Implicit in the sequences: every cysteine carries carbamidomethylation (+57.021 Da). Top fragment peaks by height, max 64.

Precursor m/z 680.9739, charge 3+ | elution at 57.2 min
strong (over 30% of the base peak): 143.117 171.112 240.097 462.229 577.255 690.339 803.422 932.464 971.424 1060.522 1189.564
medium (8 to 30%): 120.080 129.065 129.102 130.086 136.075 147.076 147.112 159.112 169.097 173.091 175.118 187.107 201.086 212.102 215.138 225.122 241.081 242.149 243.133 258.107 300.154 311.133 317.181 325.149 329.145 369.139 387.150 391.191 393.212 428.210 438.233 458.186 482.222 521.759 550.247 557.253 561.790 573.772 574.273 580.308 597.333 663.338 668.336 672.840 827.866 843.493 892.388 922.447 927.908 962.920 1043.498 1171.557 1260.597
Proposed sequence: VSAENAAGLSEPSPPSAYQK + a calcium ion in place of two protons (+37.947 Da) (site open) (prob. 40%)
Observed mass: 2039.900 Da
Peak identities: 147.112 = y1 | 438.233 = y3 | 827.866 = y16++ | 892.388 = y17++ | 927.908 = y18++ | 971.424 = y19++ | 187.107 = b2 | 129.102 = y1-H2O | 130.086 = y1-NH3 | 962.920 = y19-NH3++ | 169.097 = b2-H2O | 159.112 = a2 | 136.075 = imm Y

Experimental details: Origin (species): Mus musculus. Enzyme: trypsin. Mass spectrometer: Q Exactive HF. Fragmentation method: HCD.